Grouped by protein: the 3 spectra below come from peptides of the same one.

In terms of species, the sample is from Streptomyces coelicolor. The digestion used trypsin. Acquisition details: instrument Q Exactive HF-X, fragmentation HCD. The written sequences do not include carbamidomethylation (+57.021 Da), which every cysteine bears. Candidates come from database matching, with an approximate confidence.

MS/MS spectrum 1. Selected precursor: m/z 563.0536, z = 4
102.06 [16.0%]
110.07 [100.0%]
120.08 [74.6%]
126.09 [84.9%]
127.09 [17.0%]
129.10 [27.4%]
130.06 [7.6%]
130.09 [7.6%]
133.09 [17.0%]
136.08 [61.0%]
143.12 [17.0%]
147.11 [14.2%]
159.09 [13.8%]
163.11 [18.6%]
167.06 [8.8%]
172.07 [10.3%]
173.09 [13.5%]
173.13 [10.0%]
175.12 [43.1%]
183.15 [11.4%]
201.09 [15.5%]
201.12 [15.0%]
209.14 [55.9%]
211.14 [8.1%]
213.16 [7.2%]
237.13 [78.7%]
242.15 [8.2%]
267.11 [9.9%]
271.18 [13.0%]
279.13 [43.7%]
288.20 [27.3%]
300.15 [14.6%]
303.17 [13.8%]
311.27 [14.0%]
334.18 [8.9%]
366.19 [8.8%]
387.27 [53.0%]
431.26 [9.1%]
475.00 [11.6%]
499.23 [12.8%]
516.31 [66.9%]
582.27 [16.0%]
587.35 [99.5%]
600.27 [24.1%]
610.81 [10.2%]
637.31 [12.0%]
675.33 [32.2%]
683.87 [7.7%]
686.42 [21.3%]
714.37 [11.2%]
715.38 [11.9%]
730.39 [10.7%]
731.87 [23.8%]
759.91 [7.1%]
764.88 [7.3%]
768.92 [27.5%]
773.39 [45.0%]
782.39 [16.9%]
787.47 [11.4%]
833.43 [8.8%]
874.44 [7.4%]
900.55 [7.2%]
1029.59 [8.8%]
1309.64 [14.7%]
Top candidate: HVFDTIK(+42.01)AEHELTVAEVLR, very strong
Interpreted peaks: 102.06 -> immonium E, 110.07 -> immonium H, 120.08 -> immonium F, 126.09 -> immonium K(ac)-NH3, 143.12 -> immonium K(ac), 173.09 -> internal-AE-CO, 173.13 -> internal-TV-CO, 175.12 -> y1, 201.09 -> internal-AE, 201.12 -> internal-TV, 209.14 -> a2, 213.16 -> internal-VL, 237.13 -> b2, 242.15 -> internal-K(+42.01)A, 267.11 -> internal-EH, 271.18 -> y2-NH3, 288.20 -> y2, 300.15 -> internal-VAE, 366.19 -> b3-H2O, 387.27 -> y3, 499.23 -> b4, 516.31 -> y4, 582.27 -> b5-H2O, 587.35 -> y5, 600.27 -> b5, 610.81 -> b10²⁺, 675.33 -> b11²⁺, 683.87 -> y12²⁺, 686.42 -> y6, 731.87 -> b12²⁺, 759.91 -> y13-H2O²⁺, 768.92 -> y13²⁺, 773.39 -> b13-H2O²⁺, 782.39 -> b13²⁺, 787.47 -> y7, 900.55 -> y8, 1029.59 -> y9

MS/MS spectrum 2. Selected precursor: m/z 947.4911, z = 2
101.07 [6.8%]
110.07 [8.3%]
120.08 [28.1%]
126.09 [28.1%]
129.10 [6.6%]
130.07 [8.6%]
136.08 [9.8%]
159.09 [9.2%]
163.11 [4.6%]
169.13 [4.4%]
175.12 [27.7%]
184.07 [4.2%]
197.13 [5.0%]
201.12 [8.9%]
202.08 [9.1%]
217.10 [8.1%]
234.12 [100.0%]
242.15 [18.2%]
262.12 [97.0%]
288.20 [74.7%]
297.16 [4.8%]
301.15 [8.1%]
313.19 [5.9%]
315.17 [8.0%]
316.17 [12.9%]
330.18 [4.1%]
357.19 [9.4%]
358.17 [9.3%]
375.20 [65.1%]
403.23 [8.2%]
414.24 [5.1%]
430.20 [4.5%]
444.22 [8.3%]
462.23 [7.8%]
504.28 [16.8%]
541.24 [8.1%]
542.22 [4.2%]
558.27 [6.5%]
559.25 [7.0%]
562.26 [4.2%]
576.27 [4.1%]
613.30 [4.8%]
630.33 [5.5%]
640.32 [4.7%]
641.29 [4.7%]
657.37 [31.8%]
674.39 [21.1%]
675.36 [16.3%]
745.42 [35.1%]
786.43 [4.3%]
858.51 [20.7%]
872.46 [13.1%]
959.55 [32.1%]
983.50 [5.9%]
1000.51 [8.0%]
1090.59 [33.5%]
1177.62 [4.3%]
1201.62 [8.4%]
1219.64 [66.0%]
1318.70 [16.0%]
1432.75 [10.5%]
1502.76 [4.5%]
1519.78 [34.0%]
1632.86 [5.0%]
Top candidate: NFISNVEMTLAK(+42.01)TDLR, very strong
Interpreted peaks: 120.08 -> immonium F, 126.09 -> immonium K(ac)-NH3, 175.12 -> y1, 184.07 -> internal-SN-H2O, 201.12 -> internal-IS, 202.08 -> internal-SN, 234.12 -> a2, 242.15 -> internal-AK(+42.01), 262.12 -> b2, 288.20 -> y2, 297.16 -> internal-ISN-H2O, 301.15 -> internal-SNV, 315.17 -> internal-ISN, 357.19 -> b3-H2O, 358.17 -> b3-NH3, 375.20 -> b3, 403.23 -> y3, 414.24 -> internal-ISNV, 430.20 -> internal-SNVE, 444.22 -> b4-H2O, 462.23 -> b4, 504.28 -> y4, 558.27 -> b5-H2O, 559.25 -> b5-NH3, 576.27 -> b5, 674.39 -> y5, 675.36 -> b6, 745.42 -> y6, 858.51 -> y7, 959.55 -> y8, 1090.59 -> y9, 1201.62 -> y10-H2O, 1219.64 -> y10, 1318.70 -> y11, 1432.75 -> y12, 1502.76 -> y13-NH3, 1519.78 -> y13, 1632.86 -> y14

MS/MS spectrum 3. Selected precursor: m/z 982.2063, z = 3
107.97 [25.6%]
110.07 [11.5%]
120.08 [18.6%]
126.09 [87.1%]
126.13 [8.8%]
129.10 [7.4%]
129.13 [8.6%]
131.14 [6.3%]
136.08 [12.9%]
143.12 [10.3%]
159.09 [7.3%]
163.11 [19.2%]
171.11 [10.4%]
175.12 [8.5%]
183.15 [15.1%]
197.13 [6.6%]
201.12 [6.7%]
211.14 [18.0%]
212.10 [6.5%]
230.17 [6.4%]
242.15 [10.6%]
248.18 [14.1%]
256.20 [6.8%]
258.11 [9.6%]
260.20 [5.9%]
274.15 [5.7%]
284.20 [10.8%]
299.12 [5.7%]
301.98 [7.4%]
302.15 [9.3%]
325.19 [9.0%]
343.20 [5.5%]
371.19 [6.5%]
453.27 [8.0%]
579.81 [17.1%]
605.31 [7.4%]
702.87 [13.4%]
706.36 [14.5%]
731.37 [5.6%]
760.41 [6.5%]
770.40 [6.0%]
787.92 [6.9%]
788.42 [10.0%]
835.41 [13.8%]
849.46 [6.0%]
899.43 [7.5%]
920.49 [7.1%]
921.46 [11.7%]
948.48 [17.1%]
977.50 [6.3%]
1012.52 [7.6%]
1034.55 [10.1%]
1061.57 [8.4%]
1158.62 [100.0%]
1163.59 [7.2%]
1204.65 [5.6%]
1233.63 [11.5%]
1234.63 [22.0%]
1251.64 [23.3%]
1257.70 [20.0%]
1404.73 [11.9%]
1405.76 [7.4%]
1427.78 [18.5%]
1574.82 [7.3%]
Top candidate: EAGLIDLHAGWAK(+42.01)IGIVPLLETTDELK, very strong
Interpreted peaks: 110.07 -> immonium H, 126.09 -> immonium K(ac)-NH3, 129.10 -> y1-H2O, 143.12 -> immonium K(ac), 159.09 -> immonium W, 171.11 -> internal-GL, 183.15 -> internal-PL-CO, 197.13 -> internal-VP, 211.14 -> internal-PL, 242.15 -> internal-AK(+42.01), 256.20 -> internal-K(+42.01)I-CO, 258.11 -> b3, 260.20 -> y2, 284.20 -> internal-K(+42.01)I, 343.20 -> a4, 371.19 -> b4, 453.27 -> internal-PLLE, 579.81 -> y10²⁺, 605.31 -> y5, 702.87 -> b13²⁺, 706.36 -> y6, 787.92 -> b15²⁺, 788.42 -> b15²⁺ isotope, 835.41 -> y7, 849.46 -> b8, 920.49 -> b9, 948.48 -> y8, 977.50 -> b10, 1061.57 -> y9, 1158.62 -> y10, 1163.59 -> b11, 1234.63 -> b12, 1257.70 -> y11, 1404.73 -> b13, 1427.78 -> y13, 1574.82 -> b15

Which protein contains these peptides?
Phosphoenolpyruvate carboxylase (ppc, Q9RNU9).

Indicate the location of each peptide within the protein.
EAGLIDLHAGWAKIGIVPLLETTDELK (506-532), NFISNVEMTLAKTDLR (790-805), HVFDTIKAEHELTVAEVLR (821-839).

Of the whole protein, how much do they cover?
Residues covered: 62; residues in the protein: 911; coverage: 7%.